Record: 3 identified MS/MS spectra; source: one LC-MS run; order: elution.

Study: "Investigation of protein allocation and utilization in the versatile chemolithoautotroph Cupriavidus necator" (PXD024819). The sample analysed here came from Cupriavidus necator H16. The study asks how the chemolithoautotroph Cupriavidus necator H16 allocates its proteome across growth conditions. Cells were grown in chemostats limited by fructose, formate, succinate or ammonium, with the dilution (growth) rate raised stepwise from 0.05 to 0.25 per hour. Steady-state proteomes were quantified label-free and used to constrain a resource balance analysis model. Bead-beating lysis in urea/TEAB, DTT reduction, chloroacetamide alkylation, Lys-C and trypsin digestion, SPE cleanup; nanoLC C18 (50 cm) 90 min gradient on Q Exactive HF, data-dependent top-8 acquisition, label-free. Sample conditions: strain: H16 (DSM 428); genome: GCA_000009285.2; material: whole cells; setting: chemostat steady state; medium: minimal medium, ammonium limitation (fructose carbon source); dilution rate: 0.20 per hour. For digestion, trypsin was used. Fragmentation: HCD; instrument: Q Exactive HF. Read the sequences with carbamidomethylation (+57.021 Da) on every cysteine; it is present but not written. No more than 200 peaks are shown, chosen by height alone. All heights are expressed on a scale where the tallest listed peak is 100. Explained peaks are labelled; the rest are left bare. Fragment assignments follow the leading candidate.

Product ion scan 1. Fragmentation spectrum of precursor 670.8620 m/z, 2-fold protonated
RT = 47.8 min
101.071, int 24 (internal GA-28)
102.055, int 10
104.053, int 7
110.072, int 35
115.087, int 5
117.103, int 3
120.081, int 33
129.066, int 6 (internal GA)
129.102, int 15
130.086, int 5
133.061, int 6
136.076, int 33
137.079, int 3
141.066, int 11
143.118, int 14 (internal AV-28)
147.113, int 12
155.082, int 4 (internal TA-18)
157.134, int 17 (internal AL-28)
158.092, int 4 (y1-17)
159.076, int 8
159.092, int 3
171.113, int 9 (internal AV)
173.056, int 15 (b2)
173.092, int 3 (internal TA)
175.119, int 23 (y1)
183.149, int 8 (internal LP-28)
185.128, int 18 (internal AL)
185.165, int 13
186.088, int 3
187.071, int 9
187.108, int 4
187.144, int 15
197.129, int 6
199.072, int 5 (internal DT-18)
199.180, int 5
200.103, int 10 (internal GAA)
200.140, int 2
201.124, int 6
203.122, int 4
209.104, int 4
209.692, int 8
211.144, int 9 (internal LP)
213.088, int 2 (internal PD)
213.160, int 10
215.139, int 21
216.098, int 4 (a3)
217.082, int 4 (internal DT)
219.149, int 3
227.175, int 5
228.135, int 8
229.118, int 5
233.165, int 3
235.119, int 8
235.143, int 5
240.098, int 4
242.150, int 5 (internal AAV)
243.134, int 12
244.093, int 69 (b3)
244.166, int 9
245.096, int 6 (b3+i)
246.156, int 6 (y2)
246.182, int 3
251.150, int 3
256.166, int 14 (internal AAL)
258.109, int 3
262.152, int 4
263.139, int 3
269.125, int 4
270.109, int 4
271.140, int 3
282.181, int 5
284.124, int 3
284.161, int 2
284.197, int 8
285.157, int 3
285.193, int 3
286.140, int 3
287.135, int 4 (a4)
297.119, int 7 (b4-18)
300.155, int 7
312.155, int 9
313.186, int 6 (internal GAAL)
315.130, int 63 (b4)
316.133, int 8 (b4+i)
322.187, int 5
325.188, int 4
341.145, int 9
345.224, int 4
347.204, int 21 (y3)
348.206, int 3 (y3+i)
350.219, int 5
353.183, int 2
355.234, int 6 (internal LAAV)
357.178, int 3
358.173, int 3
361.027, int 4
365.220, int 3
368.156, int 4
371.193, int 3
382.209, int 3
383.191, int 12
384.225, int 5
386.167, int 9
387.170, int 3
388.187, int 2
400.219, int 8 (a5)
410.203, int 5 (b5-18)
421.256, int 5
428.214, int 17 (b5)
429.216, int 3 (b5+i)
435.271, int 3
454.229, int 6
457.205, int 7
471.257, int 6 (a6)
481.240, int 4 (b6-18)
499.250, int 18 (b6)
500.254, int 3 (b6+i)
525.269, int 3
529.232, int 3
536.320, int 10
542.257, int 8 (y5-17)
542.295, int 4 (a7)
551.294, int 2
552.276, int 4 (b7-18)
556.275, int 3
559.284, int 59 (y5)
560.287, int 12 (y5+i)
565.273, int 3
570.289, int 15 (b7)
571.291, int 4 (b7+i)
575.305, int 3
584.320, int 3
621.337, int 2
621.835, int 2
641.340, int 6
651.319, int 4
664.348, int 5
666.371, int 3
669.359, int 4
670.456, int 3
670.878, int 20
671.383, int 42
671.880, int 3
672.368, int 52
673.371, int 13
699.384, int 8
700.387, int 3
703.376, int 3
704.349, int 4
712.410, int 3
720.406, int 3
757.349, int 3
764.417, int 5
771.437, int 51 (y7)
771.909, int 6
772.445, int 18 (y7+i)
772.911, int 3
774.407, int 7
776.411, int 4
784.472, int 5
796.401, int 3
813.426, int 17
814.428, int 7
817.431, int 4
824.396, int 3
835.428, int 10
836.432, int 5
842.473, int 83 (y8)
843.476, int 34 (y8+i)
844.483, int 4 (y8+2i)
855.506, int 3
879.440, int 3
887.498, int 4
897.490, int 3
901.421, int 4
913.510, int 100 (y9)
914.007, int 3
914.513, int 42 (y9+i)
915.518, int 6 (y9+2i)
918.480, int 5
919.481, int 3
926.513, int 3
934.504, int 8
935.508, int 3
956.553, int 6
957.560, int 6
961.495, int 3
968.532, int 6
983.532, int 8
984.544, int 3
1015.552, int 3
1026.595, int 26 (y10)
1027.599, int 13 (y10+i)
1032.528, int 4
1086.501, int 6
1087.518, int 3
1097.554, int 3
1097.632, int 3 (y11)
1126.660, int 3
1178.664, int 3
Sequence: DGAALAAVLPDTAR (very high)
From protein: Dihydroorotase (pyrC, Q0KEE2) | Neutral mass: 1339.709 Da | Order taken from the database: D1-G2, V8-L9, P10-D11
Apparently also in the isolation window: LVAVTALGSPLAAR [z=2] - 213.160 = b2, 284.197 = b3, 671.383 = y7, 784.472 = y8, 855.506 = y9, 956.553 = y10, 1126.660 = y12

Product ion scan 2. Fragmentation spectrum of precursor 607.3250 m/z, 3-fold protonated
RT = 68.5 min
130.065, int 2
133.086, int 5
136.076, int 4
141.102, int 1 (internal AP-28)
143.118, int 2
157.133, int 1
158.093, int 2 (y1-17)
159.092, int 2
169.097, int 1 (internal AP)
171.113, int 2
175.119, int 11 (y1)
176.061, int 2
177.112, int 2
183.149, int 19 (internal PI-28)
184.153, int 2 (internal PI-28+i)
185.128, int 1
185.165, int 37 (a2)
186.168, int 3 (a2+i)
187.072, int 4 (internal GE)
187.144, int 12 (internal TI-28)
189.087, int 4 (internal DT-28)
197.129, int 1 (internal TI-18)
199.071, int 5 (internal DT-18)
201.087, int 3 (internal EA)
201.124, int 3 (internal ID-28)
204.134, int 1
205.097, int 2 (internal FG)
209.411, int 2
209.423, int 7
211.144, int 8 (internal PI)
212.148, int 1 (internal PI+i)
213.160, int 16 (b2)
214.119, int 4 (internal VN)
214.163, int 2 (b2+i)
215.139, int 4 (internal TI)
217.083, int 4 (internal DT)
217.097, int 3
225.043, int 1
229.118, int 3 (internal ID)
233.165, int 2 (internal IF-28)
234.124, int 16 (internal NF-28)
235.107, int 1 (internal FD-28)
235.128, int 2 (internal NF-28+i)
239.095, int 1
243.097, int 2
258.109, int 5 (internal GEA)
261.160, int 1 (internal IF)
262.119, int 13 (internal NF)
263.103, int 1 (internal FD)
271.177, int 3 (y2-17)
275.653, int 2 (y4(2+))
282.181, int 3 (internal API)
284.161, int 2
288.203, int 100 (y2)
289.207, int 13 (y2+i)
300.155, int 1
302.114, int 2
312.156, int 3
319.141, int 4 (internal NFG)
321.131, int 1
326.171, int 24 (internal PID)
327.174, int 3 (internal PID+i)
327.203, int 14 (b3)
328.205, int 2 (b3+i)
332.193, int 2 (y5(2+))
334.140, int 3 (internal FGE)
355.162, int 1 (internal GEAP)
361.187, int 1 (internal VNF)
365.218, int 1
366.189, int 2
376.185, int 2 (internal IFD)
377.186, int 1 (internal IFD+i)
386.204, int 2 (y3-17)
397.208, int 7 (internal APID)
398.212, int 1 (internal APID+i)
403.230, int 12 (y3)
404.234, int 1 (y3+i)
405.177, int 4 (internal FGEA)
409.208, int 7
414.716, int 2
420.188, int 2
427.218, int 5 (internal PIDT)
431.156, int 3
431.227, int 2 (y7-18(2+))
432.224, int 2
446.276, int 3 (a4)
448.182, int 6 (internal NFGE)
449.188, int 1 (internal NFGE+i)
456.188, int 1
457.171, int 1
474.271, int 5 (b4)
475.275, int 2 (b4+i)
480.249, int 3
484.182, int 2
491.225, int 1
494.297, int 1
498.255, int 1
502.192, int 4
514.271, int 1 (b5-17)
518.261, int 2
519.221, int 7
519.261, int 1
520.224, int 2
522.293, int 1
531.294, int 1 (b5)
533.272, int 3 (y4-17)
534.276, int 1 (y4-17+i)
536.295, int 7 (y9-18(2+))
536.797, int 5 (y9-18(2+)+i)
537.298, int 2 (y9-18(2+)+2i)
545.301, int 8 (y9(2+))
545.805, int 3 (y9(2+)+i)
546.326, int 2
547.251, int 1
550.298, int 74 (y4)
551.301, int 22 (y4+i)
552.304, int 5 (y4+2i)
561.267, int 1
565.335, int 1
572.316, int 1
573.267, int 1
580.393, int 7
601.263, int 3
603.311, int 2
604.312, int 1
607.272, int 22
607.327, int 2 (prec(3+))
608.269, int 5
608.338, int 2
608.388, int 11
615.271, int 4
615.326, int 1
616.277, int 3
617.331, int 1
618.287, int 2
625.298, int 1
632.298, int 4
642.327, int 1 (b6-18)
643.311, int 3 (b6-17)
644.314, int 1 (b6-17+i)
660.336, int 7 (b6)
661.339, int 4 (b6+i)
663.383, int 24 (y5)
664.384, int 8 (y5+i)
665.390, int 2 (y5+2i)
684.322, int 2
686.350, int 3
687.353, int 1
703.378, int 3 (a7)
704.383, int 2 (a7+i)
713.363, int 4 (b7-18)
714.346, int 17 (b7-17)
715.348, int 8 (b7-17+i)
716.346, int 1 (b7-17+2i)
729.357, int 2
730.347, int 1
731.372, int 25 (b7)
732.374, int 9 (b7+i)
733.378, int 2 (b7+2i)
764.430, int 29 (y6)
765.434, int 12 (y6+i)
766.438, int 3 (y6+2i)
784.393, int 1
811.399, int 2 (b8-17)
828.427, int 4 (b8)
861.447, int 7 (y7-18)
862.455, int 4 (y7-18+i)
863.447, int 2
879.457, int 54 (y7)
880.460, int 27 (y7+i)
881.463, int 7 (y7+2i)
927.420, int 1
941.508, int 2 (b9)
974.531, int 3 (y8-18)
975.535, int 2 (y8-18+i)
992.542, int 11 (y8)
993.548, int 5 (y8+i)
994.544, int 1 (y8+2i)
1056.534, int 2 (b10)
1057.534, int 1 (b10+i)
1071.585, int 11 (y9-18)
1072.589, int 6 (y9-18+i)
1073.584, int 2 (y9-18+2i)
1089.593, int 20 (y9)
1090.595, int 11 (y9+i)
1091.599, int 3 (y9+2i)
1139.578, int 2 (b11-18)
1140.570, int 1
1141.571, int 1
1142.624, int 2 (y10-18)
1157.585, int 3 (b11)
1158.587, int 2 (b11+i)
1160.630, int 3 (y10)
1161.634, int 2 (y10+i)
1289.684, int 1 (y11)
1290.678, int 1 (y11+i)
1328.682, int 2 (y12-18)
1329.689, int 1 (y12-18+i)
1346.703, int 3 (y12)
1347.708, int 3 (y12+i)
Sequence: LVNFGEAPIDTIFDLR (very high)
Neutral mass: 1818.953 Da | Order taken from the database: L1-V2

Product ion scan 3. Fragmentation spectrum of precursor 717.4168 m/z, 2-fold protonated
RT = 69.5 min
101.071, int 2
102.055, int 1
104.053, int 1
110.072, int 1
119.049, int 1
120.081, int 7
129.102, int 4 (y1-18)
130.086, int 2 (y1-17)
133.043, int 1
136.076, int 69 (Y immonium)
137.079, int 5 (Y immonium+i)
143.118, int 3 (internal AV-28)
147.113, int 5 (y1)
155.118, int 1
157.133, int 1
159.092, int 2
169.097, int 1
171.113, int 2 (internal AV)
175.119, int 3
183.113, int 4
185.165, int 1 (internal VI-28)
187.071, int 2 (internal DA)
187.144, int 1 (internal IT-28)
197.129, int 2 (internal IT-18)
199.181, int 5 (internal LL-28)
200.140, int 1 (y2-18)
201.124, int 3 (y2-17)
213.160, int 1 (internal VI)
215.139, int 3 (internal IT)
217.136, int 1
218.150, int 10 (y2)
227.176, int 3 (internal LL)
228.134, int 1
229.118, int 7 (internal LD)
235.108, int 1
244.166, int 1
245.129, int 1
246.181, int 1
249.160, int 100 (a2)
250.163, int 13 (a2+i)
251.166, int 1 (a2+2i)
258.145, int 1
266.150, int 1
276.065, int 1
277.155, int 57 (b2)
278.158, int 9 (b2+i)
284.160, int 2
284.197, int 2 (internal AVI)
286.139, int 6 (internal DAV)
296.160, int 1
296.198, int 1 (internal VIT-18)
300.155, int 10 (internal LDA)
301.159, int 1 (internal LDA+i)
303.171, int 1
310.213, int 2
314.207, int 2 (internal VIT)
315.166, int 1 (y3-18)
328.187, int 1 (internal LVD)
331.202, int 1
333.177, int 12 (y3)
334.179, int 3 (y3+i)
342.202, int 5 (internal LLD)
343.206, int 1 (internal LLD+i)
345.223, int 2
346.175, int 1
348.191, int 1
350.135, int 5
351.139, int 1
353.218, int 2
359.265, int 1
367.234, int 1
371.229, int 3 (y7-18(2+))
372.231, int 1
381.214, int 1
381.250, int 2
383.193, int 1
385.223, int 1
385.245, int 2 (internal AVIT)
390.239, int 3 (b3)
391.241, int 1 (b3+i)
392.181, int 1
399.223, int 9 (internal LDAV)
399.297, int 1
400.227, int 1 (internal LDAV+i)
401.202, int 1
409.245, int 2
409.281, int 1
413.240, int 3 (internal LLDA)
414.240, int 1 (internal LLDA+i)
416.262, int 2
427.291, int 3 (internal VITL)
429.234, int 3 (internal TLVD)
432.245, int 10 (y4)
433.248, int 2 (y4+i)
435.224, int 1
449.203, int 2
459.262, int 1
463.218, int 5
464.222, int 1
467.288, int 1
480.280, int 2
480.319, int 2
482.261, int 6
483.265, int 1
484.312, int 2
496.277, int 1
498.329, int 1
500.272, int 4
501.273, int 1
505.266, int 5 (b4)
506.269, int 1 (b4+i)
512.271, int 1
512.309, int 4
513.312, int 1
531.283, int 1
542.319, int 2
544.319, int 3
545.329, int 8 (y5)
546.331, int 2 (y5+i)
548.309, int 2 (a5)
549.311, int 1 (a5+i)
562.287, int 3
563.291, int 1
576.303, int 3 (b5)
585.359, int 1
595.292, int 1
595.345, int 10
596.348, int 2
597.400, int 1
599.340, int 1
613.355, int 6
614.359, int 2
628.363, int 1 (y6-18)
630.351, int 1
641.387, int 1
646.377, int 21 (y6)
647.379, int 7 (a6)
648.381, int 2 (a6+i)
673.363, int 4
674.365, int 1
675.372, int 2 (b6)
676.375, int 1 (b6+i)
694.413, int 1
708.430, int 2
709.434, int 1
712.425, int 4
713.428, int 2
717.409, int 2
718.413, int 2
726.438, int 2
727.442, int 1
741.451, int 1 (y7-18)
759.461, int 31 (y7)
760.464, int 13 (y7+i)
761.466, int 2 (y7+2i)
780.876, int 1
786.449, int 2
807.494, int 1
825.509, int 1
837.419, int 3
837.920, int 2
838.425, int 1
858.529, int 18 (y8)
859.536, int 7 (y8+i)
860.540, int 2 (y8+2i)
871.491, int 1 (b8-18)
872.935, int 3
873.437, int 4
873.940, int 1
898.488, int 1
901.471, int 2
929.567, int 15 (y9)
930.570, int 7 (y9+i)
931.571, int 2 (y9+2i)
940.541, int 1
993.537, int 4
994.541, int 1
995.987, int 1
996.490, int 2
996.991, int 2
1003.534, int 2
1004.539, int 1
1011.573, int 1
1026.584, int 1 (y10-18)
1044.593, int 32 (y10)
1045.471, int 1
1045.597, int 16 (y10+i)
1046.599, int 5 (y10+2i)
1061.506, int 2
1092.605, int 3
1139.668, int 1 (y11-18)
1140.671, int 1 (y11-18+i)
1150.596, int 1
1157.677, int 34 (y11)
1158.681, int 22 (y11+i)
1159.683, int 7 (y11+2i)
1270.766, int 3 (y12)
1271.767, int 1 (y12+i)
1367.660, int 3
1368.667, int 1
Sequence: YLLDAVITLVDAK (very high)
Neutral mass: 1432.819 Da | Order taken from the database: none